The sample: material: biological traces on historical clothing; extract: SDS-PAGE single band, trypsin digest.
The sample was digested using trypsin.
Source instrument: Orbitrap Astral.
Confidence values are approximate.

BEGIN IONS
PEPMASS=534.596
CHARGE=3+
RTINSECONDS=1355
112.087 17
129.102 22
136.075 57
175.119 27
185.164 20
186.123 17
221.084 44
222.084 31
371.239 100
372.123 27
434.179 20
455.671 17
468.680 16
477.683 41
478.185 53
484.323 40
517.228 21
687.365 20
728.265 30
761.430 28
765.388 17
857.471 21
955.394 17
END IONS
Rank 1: AC(+57.02)HETELNYLPVR - 0.99
Modified residues: carbamidomethylation on C2
Elemental formula: C69H108N20O22S
Intensity explained: 47%
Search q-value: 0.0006
Ion assignments:
112.09 R-NH3 immonium
136.08 Y immonium
175.12 y1+
186.12 y3++
371.24 y3+
484.32 y4+
728.27 b6+
761.43 y6+
955.39 b8+